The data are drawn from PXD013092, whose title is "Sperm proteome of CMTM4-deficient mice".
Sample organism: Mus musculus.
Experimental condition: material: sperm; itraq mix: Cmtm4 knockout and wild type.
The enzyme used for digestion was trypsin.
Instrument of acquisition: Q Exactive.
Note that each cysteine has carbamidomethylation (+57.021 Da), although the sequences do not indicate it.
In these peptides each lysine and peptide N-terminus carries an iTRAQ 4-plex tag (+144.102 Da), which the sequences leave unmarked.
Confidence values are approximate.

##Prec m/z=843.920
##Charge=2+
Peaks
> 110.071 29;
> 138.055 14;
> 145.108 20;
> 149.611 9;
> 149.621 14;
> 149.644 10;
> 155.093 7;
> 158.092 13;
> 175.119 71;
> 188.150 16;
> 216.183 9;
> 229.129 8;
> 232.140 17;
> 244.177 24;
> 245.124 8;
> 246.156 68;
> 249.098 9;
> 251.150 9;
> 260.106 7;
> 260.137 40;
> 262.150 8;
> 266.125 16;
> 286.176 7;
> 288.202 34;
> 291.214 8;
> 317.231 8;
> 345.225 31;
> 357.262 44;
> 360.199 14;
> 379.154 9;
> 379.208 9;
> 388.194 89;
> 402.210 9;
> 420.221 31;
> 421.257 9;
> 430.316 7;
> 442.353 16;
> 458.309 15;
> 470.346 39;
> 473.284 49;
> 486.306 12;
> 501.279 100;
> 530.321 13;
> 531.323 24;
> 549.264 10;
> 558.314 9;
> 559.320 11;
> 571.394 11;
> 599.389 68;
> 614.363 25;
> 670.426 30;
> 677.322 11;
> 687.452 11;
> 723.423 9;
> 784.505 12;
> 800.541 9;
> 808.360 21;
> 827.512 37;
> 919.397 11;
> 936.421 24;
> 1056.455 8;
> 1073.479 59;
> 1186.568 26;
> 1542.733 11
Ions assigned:
175.119,y1 +R
262.150,y2 +S
420.221,y4 +GT
549.264,y5 +E
677.322,y6 +Q
808.360,y7 +M
936.421,y8 +Q
1073.479,y9 +H
1186.568,y10 +I
260.137,b1 +D
388.194,b2 +Q
501.279,b3 +L
614.363,b4 +I
158.092,y1-NH3
245.124,y2-NH3
402.210,y4-H2O
919.397,y8-NH3
1056.455,y9-NH3
232.140,a1
360.199,a2
473.284,a3
251.150,int IH
260.106,int QM
266.125,int HQ
379.208,int IHQ
110.071,imm(H)
145.108,tag ion
ID: DQLIHQMQEGTSR
Estimated confidence: very strong
Also possible: none found
Chemical formula: C66[13C]3H115N22[15N]O24S
Calculated monoisotopic mass: 1685.8277 Da
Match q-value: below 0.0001
From protein: Tektin-5 (Tekt5, G5E8A8)
Protein positions: 128-140
Species: Mus musculus